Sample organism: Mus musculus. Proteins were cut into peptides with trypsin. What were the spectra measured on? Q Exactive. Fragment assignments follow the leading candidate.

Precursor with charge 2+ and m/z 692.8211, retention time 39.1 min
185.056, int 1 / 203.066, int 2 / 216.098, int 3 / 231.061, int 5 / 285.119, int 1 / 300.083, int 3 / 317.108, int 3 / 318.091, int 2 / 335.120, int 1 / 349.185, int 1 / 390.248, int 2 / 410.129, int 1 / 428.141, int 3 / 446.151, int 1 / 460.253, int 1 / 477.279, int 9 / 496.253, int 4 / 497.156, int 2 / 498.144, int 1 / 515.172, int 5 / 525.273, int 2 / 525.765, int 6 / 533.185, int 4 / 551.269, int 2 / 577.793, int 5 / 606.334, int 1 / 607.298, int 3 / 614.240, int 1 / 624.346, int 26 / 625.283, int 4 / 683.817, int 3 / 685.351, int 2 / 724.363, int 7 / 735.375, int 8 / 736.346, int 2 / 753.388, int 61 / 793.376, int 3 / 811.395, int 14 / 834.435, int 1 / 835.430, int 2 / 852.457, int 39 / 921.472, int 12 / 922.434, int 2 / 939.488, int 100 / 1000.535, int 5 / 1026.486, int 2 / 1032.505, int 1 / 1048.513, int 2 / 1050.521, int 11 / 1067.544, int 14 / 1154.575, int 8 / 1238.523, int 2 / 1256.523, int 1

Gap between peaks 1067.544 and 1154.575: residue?
Taking the difference yields 87.031, in agreement with serine (S), residue mass 87.032.

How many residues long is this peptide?
It has 12 residues.

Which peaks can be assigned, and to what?
a2 203.066
int. SQ 216.098
b2 231.061
b3-H2O 300.083
b3 318.091
y3 390.248
b4-H2O 428.141
b4 446.151
y4-NH3 460.253
y4 477.279
b5-H2O 515.172
y9-H2O 2+ 525.273
y9-NH3 2+ 525.765
b5 533.185
y10 2+ 577.793
y5-H2O 606.334
b6-H2O 614.240
y5 624.346
precursor-H2O 2+ 683.817
y6-H2O 735.375
y6 753.388
y7-H2O 834.435
y7-NH3 835.430
y7 852.457
y8-H2O 921.472
y8 939.488
y9-NH3 1050.521
y9 1067.544
y10 1154.575
b11 1238.523

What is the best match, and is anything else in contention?
DDSQSVEFSSRK
Estimated confidence: near certain, 99%

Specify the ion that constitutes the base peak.
mz=939.488; ion=y8; description=the last 8 residues (SVEFSSRK), charge 1+